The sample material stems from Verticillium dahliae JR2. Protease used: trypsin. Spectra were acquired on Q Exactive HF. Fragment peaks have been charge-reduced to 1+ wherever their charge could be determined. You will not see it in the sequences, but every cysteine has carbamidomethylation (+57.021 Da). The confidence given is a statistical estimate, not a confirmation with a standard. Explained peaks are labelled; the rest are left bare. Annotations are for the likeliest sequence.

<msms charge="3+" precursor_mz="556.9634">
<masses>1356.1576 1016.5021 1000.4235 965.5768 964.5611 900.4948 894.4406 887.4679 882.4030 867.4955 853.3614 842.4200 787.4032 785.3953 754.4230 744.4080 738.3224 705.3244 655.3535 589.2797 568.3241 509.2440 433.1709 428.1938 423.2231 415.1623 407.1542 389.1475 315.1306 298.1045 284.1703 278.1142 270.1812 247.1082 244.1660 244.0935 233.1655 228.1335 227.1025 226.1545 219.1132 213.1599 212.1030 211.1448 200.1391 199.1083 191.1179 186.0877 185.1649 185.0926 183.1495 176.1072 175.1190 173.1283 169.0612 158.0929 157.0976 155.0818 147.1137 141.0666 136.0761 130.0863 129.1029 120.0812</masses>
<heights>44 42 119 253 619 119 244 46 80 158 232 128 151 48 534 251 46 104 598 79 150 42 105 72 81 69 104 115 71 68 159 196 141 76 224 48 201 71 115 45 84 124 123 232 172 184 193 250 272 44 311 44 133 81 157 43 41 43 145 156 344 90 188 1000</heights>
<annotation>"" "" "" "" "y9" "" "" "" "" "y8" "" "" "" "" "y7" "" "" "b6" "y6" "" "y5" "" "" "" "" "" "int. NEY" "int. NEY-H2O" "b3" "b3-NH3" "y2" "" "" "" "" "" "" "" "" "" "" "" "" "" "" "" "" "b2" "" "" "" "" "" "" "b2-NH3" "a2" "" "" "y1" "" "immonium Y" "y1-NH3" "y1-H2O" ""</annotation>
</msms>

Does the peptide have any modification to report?
None to report.

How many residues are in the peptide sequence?
The peptide is 15 residues long.

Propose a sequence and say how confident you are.
1. ANEYNLPIVSGVQHK (confident)

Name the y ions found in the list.
y1, y2, y5, y6, y7, y8 and y9.

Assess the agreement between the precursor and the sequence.
We calculate m/z 556.9616, so the error is +3.1 ppm.